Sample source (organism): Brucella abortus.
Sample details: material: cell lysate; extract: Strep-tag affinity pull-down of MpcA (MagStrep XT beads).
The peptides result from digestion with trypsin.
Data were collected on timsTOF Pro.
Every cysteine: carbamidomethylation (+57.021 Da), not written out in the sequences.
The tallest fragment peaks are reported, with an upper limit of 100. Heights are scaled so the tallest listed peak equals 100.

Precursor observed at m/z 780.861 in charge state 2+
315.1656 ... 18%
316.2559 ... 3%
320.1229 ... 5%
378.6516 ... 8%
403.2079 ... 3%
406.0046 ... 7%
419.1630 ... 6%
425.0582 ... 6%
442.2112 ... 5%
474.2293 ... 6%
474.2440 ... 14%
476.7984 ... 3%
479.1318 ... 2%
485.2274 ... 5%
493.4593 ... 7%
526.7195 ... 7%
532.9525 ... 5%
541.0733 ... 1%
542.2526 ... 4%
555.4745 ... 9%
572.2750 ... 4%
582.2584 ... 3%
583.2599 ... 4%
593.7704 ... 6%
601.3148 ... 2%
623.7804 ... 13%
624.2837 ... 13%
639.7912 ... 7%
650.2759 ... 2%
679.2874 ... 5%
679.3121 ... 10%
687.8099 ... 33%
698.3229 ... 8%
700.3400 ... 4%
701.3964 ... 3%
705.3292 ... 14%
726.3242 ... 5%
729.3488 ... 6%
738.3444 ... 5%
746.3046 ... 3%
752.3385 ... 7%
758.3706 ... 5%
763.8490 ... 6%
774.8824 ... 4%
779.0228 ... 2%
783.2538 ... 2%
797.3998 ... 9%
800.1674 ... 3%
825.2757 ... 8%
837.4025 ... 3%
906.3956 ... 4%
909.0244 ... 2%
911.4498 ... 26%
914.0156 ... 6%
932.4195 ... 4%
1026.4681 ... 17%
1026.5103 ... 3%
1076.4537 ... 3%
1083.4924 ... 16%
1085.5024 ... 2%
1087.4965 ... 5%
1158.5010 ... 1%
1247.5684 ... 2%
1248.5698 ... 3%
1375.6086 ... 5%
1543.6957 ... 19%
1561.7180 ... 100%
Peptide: SVQYGN(deam)NVSHANNR (99%)
Elemental formula: C63H97N23O24
Matched intensity: 36%
Cleavages seen: 9 of 13
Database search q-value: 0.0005
Source protein: Large ribosomal subunit protein bL28 (rpmB, Q57AP2)
Species: Brucella abortus
Neutral mass: 1559.707 Da
Fragment ions: 403.2079: y(3) | 474.2440: y(4) | 698.3229: y(6) | 797.3998: y(7) | 911.4498: y(8) | 1026.4681: y(9) | 1083.4924: y(10) | 542.2526: y(10)^2 | 623.7804: y(11)^2 | 687.8099: y(12)^2 | 315.1656: b(3) | 650.2759: b(6) | 1087.4965: b(10) | 1158.5010: b(11) | 679.2874: y(12)-NH3^2 | 746.3046: b(7)-H2O | 932.4195: b(9)-H2O | 624.2837: y(11)^2 iso1